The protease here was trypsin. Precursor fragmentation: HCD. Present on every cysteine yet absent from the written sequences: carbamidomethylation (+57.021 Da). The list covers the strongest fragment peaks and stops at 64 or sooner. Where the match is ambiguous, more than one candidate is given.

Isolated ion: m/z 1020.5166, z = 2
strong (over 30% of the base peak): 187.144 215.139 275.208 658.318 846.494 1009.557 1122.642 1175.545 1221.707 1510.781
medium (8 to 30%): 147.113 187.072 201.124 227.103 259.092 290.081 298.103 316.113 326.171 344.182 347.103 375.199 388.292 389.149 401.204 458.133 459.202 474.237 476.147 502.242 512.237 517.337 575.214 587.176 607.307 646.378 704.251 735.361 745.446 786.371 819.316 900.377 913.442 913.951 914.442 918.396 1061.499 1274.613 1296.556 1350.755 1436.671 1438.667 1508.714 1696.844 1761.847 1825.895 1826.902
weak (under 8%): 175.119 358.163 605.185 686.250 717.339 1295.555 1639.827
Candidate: TLEGECEVLYTVEEIKK, probability 99%
Chemical formula: C89H146N20O32S
Monoisotopic mass: 2039.0133 Da
Error: +2.6 ppm
Matched intensity: 69%
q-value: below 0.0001
Measured neutral mass: 2039.019 Da
Order not shown by the fragments: T1-L2
Annotation: 147.113 y1 +K; 275.208 y2 +K; 388.292 y3 +I; 517.337 y4 +E; 646.378 y5 +E; 745.446 y6 +V; 846.494 y7 +T; 1009.557 y8 +Y; 1122.642 y9 +L; 1221.707 y10 +V; 1350.755 y11 +E; 1510.781 y12 +C; 1639.827 y13 +E; 1696.844 y14 +G; 1825.895 y15 +E; 913.442 y15²⁺; 215.139 b2 +TL; 344.182 b3 +E; 401.204 b4 +G; 819.316 b7 +ECE; 918.396 b8 +V; 326.171 b3-H2O; 512.237 b5-H2O; 900.377 b8-H2O; 187.144 a2; 187.072 int(EG); 259.092 int(EE); 290.081 int(EC); 298.103 int(EGE-H2O); 316.113 int(EGE); 347.103 int(GEC); 358.163 int(VEE); 389.149 int(CEV); 476.147 int(EGEC); 913.951 y15²⁺ 13C; 1826.902 y15 13C
Apparently also in the isolation window: LSLGYAYVNFQQPADAER (2+), giving 175.119 y1; 201.124 b2; 375.199 y3; 658.318 y6; 786.371 y7; 1061.499 y9; 1175.545 y10; 1274.613 y11; 1508.714 y13